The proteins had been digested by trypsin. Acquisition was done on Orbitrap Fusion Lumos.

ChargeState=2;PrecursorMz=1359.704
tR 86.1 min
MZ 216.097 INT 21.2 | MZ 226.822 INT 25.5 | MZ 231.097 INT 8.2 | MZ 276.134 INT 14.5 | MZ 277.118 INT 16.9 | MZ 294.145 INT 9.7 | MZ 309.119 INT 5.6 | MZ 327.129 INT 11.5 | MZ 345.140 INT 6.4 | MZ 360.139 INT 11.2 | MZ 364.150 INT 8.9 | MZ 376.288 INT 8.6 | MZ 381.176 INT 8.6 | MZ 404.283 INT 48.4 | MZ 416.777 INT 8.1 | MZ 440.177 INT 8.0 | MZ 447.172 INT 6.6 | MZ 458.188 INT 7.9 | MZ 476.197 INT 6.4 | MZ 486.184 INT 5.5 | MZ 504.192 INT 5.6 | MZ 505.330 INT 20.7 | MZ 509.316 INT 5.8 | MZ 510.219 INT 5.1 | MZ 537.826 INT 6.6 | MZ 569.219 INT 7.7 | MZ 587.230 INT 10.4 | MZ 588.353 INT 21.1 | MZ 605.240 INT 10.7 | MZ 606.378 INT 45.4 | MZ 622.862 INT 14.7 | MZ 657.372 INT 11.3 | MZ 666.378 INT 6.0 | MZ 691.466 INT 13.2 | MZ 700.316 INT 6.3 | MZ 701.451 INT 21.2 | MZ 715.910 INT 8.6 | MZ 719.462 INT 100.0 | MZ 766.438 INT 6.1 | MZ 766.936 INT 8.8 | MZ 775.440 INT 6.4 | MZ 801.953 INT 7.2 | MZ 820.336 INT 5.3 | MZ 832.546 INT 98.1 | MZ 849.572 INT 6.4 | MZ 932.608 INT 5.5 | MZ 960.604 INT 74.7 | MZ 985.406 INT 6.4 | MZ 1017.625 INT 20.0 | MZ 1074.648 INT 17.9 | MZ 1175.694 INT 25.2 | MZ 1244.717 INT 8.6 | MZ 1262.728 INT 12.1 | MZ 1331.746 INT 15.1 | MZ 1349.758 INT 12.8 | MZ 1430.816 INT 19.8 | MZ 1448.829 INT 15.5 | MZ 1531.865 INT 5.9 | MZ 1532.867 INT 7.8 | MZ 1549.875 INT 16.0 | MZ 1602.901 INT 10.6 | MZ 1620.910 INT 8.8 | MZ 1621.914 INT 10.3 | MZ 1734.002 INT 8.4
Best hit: [TMTpro]-VTTIIQGGTSSVTALTGSTEESQF
Confidence: very strong, 99%
Other contenders: none
Monoisotopic mass: 2717.3932 Da; Share of listed intensity explained: 78%; Backbone bonds with an ion: 18 of 23; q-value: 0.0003; Measured neutral mass: 2717.393 Da
Fragment annotation:
| m/z | ion |
|---|---|
| 719.462 | b(4)+ |
| 832.546 | b(5)+ |
| 960.604 | b(6)+ |
| 404.283 | b(1)+ |
| 606.378 | b(3)+ |
| 1175.694 | b(9)+ |
| 701.451 | b(4)-H2O+ |
| 216.097 | int SQ |
| 505.330 | b(2)+ |
| 1017.625 | b(7)+ |
| 1430.816 | b(12)-H2O+ |
| 1074.648 | b(8)+ |
| 277.118 | y(2)-NH3+ |
| 1549.875 | b(13)+ |
| 1448.829 | b(12)+ |
| 1331.746 | b(11)-H2O+ |
| 276.134 | y(2)-H2O+ |
| 691.466 | a(4)+ |
| 1349.758 | b(11)+ |
| 1262.728 | b(10)+ |
| 327.129 | int ESQ-H2O |
| 360.139 | int TEE |
| 1602.901 | b(14)-H2O+ |
| 1621.914 | b(14)+ iso1 |
| 294.145 | y(2)+ |
| 364.150 | y(3)-NH3+ |
| 1620.910 | b(14)+ |
| 1244.717 | b(10)-H2O+ |
| 381.176 | y(3)+ |
| 376.288 | a(1)+ |
| 1734.002 | b(15)+ |
| 231.097 | int TE |
| 1532.867 | b(13)-H2O+ iso1 |
| 447.172 | int STEE |
| 985.406 | y(9)+ |
| 345.140 | int ESQ |
| 1531.865 | b(13)-H2O+ |
| 932.608 | a(6)+ |
| 510.219 | y(4)+ |